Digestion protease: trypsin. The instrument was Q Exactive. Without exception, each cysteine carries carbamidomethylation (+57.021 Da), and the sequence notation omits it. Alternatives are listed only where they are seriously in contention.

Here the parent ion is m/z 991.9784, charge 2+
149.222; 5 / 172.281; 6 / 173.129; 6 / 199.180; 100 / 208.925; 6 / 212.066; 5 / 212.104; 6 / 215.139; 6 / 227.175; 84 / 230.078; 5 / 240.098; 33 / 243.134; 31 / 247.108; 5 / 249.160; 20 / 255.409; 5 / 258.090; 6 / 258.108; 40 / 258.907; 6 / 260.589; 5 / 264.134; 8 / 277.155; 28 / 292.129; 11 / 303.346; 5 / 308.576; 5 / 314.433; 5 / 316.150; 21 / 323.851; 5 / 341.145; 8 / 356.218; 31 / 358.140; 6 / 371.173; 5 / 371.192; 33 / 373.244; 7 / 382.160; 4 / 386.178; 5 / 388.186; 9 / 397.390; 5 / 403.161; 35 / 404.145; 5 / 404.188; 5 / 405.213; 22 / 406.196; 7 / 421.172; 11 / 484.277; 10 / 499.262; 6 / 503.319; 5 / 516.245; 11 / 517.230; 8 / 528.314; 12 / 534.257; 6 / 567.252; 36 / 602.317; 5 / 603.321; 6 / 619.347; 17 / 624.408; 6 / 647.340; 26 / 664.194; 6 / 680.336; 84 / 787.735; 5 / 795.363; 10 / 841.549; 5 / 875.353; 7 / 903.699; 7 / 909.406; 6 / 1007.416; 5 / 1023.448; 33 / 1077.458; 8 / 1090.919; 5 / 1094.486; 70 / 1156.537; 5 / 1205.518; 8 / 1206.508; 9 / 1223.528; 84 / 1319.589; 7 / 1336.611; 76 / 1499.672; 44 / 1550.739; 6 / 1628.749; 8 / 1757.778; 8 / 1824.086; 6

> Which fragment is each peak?
199.180 → a2
680.336 → y5
227.175 → b2
1223.528 → y10
1336.611 → y11
1094.486 → y9
1499.672 → y12
258.108 → internal EQ
567.252 → y4
403.161 → internal EQY-H2O
371.192 → internal LEQ
1023.448 → y8
240.098 → internal EQ-H2O
356.218 → b3
243.134 → internal LE
277.155 → internal YL
647.340 → b5
405.213 → internal QYL
249.160 → internal YL-CO
619.347 → a5
292.129 → internal QY
421.172 → internal EQY
484.277 → b4
795.363 → y6
1206.508 → y10-NH3
388.186 → internal YLE-H2O
1205.518 → y10-H2O
1077.458 → y9-NH3
264.134 → internal QY-CO
406.196 → internal YLE
1319.589 → y11-NH3
909.406 → y7
499.262 → internal NDIR
534.257 → internal LEQY
215.139 → internal LE-CO
230.078 → internal ND
386.178 → internal RND

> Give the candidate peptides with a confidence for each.
LLEQYLEANNDIRNDY
Estimated confidence: very strong

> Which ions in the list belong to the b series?
b2, b3, b4 and b5.

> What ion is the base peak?
The ion a2 gives the peak at m/z 199.180; it corresponds to the first 2 residues (LL), charge 1+, minus CO.